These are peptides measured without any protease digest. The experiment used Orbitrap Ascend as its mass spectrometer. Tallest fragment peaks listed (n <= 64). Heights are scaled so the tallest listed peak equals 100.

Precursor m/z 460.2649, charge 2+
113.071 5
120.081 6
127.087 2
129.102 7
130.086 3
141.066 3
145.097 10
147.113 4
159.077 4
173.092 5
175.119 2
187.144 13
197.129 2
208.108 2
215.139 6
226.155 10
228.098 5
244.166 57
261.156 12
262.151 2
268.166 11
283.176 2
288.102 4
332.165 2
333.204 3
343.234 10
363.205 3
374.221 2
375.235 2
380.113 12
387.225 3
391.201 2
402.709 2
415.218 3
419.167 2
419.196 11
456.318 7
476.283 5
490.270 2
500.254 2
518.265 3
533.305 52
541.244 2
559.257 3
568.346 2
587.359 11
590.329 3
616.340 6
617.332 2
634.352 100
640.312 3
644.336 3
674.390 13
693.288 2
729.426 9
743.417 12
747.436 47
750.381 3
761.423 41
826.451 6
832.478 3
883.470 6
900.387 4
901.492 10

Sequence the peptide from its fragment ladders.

The precursor m/z of 460.2649 at charge 2+ translates to a neutral mass of 918.515 Da.

Reading from the C-terminal end, the y series starts at water plus a proton (19.018):
y1 175.119: +156.101 = R
y2 262.151: +87.032 = S
y3 375.235: +113.084 = L/I
y4 476.283: +101.048 = T
y5 533.305: +57.022 = G
y6 634.352: +101.047 = T
y7 747.436: +113.084 = L/I
Last y -> MH+ (whole peptide): 172.09 = a gap, perhaps A + T

b series (read from the N-terminus; start 1.007, a proton):
b2 173.092: +172.085 = a gap, perhaps A + T
b4 387.225: +214.133 = a gap, perhaps L/I + T

So far the sequence reads [gap 172.085]LTGTLSR, with masses in place of the unread parts. I and L are not distinguished.

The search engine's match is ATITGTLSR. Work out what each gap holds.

The gap of 172.085 is AT, calculated 172.085.
Total: 918.513 Da calculated, 918.515 Da from the precursor.

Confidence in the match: very high
Matched peaks: 145.097 is a2; 173.092 is b2; 175.119 is y1; 187.144 is int TI-28; 197.129 is int TI-18; 215.139 is int TI; 262.151 is y2; 268.166 is b3-18; 374.221 is y7^2; 375.235 is y3; 387.225 is b4; 476.283 is y4; 533.305 is y5; 616.340 is y6-18; 617.332 is y6-17; 634.352 is y6; 729.426 is y7-18; 747.436 is y7
Apparently also in the isolation window: GTSSMIVPK [z=2] - 147.113 is y1; 159.077 is b2; 244.166 is y2; 343.234 is y3; 456.318 is y4; 587.359 is y5; 674.390 is y6; 761.423 is y7